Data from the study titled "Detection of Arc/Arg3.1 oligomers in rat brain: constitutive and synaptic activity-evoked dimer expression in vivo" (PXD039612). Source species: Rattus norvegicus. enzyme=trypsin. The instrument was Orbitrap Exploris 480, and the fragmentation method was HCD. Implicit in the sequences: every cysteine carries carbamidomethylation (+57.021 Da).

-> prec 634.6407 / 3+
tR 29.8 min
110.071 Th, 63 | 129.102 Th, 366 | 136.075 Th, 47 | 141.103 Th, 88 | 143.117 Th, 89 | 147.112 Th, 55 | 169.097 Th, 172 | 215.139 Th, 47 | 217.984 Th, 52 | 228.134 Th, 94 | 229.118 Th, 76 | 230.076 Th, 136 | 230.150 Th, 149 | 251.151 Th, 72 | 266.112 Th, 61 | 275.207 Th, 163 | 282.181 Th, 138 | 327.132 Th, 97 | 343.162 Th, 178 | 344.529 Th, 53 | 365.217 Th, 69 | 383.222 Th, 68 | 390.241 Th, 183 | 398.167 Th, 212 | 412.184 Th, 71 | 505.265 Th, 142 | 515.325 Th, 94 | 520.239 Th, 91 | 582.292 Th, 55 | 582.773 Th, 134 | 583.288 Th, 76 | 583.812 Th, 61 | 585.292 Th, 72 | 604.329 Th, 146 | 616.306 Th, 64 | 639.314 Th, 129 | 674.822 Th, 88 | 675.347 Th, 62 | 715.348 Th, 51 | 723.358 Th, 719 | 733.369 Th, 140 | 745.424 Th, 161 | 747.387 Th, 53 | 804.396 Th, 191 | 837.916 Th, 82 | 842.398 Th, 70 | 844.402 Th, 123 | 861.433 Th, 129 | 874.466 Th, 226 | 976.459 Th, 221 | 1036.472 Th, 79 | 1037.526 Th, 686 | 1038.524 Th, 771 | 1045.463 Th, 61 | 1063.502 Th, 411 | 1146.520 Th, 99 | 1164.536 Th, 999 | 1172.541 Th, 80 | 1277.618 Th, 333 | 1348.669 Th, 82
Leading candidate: GGIDNPAITSDQEVDDKK - 0.99
Modified residues: none | Elemental formula: C78H128N22O33 | Calculated mass: 1900.9014 Da | Mass error: -0.6 ppm | Intensity explained: 60% | Cleavages seen: 15 of 17 | Organism: Rattus norvegicus | Neutral mass: 1900.900 Da | Order not shown by the fragments: G1-I3
Peak assignments:
147.112 y1 +K
275.207 y2 +K
390.241 y3 +D
505.265 y4 +D
604.329 y5 +V
733.369 y6 +E
861.433 y7 +Q
976.459 y8 +D
1063.502 y9 +S
1164.536 y10 +T
582.773 y10²⁺
1277.618 y11 +I
639.314 y11²⁺
1348.669 y12 +A
723.358 y13²⁺ +P
228.134 b3 +GGI
343.162 b4 +D
129.102 y1-H2O
844.402 y7-NH3
1146.520 y10-H2O
141.103 PA-CO internal
169.097 PA internal
215.139 IT internal
229.118 ID internal
230.076 DN internal
282.181 PAI internal
327.132 DNP internal
398.167 DNPA internal
585.292 PAITSD internal